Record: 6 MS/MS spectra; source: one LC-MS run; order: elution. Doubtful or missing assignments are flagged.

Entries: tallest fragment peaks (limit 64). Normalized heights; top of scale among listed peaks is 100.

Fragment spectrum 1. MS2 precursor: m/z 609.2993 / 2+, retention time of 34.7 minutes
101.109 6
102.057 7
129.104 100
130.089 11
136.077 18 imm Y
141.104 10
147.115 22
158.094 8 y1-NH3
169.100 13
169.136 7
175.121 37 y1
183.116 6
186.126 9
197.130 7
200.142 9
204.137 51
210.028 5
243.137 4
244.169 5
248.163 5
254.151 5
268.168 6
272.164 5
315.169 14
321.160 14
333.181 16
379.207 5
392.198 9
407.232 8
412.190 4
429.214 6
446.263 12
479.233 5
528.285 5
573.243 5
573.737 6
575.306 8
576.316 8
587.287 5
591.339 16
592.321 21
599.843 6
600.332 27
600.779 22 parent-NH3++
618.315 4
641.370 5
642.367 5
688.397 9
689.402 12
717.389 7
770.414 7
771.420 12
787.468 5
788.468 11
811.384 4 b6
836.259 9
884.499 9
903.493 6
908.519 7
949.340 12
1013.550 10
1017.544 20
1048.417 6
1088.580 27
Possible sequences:
- RENFTYTMR | 35%
- none of these | 65%

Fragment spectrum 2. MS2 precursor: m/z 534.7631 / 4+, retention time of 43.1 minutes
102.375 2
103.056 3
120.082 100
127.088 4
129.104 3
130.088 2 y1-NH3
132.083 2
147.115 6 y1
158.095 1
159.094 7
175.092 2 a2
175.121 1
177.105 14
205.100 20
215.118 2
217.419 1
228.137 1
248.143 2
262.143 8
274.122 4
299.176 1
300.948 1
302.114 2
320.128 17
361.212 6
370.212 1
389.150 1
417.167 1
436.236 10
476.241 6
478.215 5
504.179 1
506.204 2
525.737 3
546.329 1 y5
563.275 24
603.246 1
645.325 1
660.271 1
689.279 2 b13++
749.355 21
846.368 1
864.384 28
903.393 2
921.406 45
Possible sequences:
- AMSADKDGDAHYDVISALQK isolated at M+1 | 50%
- none of these | 50%

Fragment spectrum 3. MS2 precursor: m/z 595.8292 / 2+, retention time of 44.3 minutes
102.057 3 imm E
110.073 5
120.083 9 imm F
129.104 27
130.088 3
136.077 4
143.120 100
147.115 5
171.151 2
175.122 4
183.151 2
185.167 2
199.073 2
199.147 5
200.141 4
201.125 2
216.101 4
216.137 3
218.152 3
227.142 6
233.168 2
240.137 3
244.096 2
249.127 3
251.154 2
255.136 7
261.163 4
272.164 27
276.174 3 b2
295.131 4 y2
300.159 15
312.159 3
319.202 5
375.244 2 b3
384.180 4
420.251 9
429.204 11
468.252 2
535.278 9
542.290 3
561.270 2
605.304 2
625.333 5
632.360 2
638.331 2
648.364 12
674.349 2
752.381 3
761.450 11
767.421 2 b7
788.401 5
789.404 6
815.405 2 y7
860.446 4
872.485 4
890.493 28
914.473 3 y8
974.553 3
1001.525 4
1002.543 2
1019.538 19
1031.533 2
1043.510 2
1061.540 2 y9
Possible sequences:
- KFVSFASKFE isolated at M+1 | 70%
- none of these | 30%

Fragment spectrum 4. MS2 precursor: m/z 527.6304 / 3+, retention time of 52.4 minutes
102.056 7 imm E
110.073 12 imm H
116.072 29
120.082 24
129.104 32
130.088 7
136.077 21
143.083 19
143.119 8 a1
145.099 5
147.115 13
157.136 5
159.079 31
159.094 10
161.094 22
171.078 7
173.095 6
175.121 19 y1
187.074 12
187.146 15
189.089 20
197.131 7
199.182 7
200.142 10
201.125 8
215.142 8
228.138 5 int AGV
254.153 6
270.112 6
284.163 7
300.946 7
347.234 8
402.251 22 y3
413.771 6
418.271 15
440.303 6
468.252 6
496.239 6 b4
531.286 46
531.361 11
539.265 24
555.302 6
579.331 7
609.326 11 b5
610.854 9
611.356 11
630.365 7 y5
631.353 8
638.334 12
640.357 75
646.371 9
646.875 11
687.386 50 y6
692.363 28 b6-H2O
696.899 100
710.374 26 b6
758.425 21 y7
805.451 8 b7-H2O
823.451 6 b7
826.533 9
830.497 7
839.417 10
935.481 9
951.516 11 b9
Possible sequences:
- (cam)-LMHGLTLAGVELNR | 40%
- LMH(cam)GLTLAGVELNR | 20%
- LM(cam)HGLTLAGVELNR | 10%
- none of these | 30%
Localization is not certain.

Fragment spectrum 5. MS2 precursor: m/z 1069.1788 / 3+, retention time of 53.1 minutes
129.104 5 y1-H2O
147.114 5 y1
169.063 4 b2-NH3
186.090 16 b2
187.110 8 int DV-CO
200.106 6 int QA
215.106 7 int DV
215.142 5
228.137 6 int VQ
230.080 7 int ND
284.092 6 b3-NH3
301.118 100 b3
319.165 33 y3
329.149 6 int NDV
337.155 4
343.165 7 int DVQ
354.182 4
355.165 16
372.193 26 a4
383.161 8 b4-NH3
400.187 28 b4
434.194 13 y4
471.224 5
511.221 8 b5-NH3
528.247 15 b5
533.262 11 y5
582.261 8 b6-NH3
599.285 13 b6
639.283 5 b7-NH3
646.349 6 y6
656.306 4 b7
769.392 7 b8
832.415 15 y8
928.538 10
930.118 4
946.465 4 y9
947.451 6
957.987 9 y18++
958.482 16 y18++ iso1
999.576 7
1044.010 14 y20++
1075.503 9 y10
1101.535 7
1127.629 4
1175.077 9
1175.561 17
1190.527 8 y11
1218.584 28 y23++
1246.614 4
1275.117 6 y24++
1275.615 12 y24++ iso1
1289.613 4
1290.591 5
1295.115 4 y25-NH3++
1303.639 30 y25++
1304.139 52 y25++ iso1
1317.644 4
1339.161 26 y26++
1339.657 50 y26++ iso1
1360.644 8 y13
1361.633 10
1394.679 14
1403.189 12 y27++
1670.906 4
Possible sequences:
- ANDVQAGLSFDGDGDRLIAVDENGEIVDGDK isolated at M+1 | 99%
Matched intensity: 82% | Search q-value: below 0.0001

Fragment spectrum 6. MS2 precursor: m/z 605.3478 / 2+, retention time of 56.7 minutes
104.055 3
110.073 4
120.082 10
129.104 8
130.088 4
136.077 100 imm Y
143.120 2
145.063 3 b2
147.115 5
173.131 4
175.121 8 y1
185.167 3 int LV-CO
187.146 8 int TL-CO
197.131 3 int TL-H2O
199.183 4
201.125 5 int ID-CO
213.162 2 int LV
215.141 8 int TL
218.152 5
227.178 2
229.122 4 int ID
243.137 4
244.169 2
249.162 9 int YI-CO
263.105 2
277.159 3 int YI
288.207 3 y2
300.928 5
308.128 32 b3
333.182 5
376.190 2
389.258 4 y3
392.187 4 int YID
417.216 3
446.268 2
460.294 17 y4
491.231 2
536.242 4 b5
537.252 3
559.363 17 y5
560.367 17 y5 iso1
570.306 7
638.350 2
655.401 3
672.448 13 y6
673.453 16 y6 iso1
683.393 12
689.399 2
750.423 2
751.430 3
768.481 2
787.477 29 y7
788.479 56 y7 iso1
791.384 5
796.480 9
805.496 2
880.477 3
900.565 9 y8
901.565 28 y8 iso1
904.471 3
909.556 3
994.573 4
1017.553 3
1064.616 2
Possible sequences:
- SGYIDLVATLR isolated at M+2 | 99%
Matched intensity: 73% | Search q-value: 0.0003

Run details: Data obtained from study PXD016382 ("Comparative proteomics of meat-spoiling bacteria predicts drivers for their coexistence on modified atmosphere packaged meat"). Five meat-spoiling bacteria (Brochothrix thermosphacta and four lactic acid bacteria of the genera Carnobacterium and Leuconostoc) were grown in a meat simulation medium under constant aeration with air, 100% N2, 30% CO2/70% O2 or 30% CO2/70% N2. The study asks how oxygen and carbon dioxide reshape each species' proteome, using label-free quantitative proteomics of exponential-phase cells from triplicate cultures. Sample conditions: material: bacterial cells; medium: meat simulation medium; time: exponential growth phase. Cleaved with trypsin. Data were collected with HCD fragmentation on Q Exactive HF-X.